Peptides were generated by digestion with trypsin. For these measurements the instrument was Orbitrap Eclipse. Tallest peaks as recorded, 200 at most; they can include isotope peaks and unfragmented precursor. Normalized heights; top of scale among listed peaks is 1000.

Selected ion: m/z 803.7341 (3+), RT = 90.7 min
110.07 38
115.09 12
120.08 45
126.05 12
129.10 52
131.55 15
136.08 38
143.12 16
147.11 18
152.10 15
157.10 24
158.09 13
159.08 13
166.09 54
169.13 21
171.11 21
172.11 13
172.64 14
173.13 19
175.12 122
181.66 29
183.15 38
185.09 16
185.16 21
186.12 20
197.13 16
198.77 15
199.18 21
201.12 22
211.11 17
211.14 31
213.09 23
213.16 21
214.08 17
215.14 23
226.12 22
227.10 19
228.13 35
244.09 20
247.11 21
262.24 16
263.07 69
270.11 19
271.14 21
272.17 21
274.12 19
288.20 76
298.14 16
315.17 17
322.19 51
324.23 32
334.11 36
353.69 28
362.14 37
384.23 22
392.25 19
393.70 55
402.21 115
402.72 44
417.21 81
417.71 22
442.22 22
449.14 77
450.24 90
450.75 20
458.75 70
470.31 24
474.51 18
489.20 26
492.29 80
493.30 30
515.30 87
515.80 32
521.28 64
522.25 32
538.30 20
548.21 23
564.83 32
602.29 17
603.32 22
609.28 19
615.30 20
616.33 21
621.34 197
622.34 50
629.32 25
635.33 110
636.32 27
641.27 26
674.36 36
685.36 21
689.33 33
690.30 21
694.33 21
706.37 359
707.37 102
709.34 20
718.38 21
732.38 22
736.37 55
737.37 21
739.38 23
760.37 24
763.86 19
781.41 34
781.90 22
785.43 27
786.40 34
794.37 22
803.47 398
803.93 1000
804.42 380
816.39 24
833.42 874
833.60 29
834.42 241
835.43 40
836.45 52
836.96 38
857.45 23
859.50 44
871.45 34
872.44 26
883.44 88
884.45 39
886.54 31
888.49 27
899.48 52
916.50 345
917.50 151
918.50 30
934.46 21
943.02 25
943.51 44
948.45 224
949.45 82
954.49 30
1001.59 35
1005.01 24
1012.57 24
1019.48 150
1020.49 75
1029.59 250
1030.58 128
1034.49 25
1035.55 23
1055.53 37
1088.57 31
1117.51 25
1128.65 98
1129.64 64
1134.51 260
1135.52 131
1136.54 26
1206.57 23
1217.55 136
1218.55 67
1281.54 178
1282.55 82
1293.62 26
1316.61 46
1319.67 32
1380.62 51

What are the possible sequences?
ALHQANAPLLVM(+15.99)DADPDEGFIR
Confidence in the match: 99%
Not ruled out: none close

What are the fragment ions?
175.12 [y1] | 288.20 [y2] | 492.29 [y4] | 621.34 [y5] | 736.37 [y6] | 833.42 [y7] | 417.21 [y7^2+] | 948.45 [y8] | 1019.48 [y9] | 1134.51 [y10] | 1281.54 [y11] | 1380.62 [y12] | 322.19 [b3] | 450.24 [b4] | 521.28 [b5] | 635.33 [b6] | 706.37 [b7] | 353.69 [b7^2+] | 402.21 [b8^2+] | 916.50 [b9] | 458.75 [b9^2+] | 1029.59 [b10] | 515.30 [b10^2+] | 1128.65 [b11] | 564.83 [b11^2+] | 158.09 [y1-NH3] | 603.32 [y5-H2O] | 816.39 [y7-NH3] | 1217.55 [y11-CH4SO] | 1316.61 [y12-CH4SO] | 689.33 [b7-NH3] | 393.70 [b8-NH3^2+] | 899.48 [b9-NH3] | 1001.59 [a10] | 183.15 [internal-PL-CO] | 185.09 [internal-DP-CO] | 185.16 [internal-LV-CO] | 211.14 [internal-PL] | 213.09 [internal-DP] | 213.16 [internal-LV] | 247.11 [internal-VM(+15.99)] | 263.07 [internal-M(+15.99)D] | 324.23 [internal-PLL] | 334.11 [internal-M(+15.99)DA] | 362.14 [internal-VM(+15.99)D] | 449.14 [internal-M(+15.99)DAD] | 685.36 [internal-PLLVM(+15.99)D] | 110.07 [imm. H] | 120.08 [imm. F] | 402.72 [b8^2+ iso1] | 417.71 [y7^2+ iso1] | 515.80 [b10^2+ iso1] | 622.34 [y5 iso1] | 707.37 [b7 iso1] | 737.37 [y6 iso1] | 834.42 [y7 iso1] | 835.43 [y7 iso2] | 917.50 [b9 iso1] | 918.50 [b9 iso2] | 949.45 [y8 iso1] | 1020.49 [y9 iso1] | 1030.58 [b10 iso1] | 1129.64 [b11 iso1] | 1135.52 [y10 iso1] | 1218.55 [y11-CH4SO iso1] | 1282.55 [y11 iso1]

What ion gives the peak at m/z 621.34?
The peak at m/z 621.34 belongs to y5, i.e. the last 5 residues (EGFIR), charge 1+.